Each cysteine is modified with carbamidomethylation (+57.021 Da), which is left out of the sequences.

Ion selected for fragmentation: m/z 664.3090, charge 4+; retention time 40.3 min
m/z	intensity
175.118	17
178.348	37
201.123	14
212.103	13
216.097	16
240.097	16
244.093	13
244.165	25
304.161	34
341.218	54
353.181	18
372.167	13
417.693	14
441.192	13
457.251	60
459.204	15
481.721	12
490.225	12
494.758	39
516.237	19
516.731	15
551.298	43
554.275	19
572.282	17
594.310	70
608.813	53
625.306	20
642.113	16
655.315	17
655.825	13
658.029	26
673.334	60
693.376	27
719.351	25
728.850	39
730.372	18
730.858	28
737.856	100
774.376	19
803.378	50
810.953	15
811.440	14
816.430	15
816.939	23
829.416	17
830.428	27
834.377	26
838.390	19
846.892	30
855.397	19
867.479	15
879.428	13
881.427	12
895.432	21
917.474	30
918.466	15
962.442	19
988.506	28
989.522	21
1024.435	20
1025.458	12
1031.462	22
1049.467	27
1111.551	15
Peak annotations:
175.12,y1
201.12,int SL
216.10,int QS
244.09,int DQ
372.17,b3
417.69,b7++
441.19,b4-H2O
457.25,y4
481.72,b8++
494.76,y9++
516.24,b9-H2O++
551.30,y10++
554.28,b5-H2O
572.28,b5
594.31,y5
608.81,y11++
673.33,y12++
693.38,y6
719.35,b6
728.85,y13-H2O++
737.86,y13++
803.38,y14++
834.38,b7
846.89,y15++
917.47,y8
962.44,b8
988.51,y9
1031.46,b9-H2O
1049.47,b9
ID: AYHSLFDQSMEEDIASHVHGPQR
Reliability: confident, 99%
Mods: none
Calculated mass: 2653.1979 Da
Mass error: +3.4 ppm
Explained intensity: 57%

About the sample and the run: Sample source (organism): Arabidopsis thaliana. Sample details: material: whole seedlings; time: 11 days old. The protease here was trypsin. Fragmentation by HCD; spectra measured on Orbitrap Fusion Lumos.